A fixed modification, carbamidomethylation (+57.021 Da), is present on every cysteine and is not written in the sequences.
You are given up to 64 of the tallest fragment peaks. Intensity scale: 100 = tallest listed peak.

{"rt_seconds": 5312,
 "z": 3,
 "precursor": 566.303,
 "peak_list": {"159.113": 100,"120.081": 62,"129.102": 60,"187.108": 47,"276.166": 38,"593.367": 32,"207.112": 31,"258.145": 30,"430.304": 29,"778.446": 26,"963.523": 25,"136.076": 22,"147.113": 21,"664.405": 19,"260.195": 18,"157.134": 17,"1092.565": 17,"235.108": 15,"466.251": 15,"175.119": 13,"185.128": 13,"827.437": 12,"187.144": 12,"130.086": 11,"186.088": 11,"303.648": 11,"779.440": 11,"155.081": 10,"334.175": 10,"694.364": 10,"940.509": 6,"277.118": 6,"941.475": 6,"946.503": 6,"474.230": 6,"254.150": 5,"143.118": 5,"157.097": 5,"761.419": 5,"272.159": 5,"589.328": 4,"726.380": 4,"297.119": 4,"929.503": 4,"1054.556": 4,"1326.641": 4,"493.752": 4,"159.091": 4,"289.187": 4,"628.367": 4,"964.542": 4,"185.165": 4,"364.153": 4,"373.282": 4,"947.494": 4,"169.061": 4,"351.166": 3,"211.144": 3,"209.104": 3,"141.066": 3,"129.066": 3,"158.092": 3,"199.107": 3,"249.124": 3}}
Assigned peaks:
* 147.11 = y1
* 260.20 = y2
* 373.28 = y3
* 187.14 = y3^2
* 430.30 = y4
* 593.37 = y5
* 664.41 = y6
* 778.45 = y7
* 963.52 = y9
* 1092.57 = y10
* 187.11 = b2
* 258.15 = b3
* 129.10 = y1-H2O
* 130.09 = y1-NH3
* 761.42 = y7-NH3
* 946.50 = y9-NH3
* 159.11 = a2
* 157.13 = int. AL-CO
* 158.09 = int. GQ-CO
* 185.13 = int. AL
* 186.09 = int. GQ
* 207.11 = int. SF-CO
* 235.11 = int. SF
* 249.12 = int. FE-CO
* 254.15 = int. ALS-H2O
* 272.16 = int. ALS
* 277.12 = int. FE
* 334.18 = int. YGL
* 364.15 = int. SFE
* 120.08 = immonium F
* 136.08 = immonium Y
Hits:
1. SVALSFEGQNAYGLLK (confidence 99%)
Calculated mass: 1695.8832 Da
Share of listed intensity explained: 75%
Bond coverage: 11 of 15
From protein: Peptide chain release factor 2 (rf2, Q8DTK9)
Protein's organism: Streptococcus mutans
Order not fixed by the main ion series: S1-V2, L4-F6, G8-Q9

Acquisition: The sample was obtained from Streptococcus mutans serotype C. Recorded for this sample: material: cytoplasmic membrane; medium: Terleckyj defined medium; genotype: srtA deletion. The sample was digested using trypsin. The mass spectrometer was Q Exactive HF.